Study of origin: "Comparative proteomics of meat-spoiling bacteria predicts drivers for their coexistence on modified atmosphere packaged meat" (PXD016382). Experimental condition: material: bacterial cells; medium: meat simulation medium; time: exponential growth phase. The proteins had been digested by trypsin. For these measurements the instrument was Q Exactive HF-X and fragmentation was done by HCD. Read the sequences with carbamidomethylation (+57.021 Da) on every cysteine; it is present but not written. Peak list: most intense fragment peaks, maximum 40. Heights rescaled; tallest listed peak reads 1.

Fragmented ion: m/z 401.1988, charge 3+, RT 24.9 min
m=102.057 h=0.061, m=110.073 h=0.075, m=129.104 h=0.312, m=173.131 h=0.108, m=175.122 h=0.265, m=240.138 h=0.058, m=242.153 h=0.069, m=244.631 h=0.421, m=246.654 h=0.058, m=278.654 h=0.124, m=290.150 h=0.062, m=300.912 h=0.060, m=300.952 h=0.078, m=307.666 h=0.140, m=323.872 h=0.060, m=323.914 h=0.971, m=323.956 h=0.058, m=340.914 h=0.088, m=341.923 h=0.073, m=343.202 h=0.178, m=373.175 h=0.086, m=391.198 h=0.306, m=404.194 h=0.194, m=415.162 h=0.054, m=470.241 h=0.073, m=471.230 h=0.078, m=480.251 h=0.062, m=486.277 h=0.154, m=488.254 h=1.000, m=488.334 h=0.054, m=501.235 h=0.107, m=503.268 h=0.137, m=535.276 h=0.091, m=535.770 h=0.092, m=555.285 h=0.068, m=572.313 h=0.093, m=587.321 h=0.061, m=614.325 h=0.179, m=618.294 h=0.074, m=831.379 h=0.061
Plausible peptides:
  TVHM[+15.9949]VDVNDR: 90%
Calculated mass: 1200.5557 Da; Error: +15.7 ppm; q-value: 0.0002; Observed mass: 1200.575 Da
Ions assigned: y1 175.122; y2 290.150; y3 404.194; y4 503.268; y5 618.294; y8 2+ 501.235; a2 173.131; immonium H 110.073